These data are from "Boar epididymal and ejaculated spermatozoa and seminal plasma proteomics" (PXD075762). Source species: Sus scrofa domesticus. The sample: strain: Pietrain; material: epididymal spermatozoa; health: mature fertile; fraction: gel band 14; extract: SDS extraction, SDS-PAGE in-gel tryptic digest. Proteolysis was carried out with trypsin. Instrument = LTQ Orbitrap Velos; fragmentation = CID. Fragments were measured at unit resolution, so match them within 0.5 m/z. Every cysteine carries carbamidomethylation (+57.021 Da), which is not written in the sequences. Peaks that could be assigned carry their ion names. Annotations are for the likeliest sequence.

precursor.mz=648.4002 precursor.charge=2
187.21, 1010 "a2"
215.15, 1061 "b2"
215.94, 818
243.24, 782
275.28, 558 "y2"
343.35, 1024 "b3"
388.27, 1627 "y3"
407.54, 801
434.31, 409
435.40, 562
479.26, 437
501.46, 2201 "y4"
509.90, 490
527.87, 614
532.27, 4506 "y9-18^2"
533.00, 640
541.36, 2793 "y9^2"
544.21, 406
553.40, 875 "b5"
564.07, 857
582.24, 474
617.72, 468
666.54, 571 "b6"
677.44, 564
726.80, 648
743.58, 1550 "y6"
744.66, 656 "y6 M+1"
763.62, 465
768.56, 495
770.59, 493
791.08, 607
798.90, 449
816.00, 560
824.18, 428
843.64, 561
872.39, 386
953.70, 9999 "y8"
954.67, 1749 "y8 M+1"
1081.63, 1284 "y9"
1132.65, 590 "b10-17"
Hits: {"TLQPILEILQK": "99%"}
Calculated mass: 1294.7860 Da; Error: -0.1 ppm; Share of listed intensity explained: 70%; Cleavages seen: 7 of 10; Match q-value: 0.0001; Precursor neutral mass: 1294.786 Da; Stretches of unproven order: T1-L2, P4-I5, Q10-K11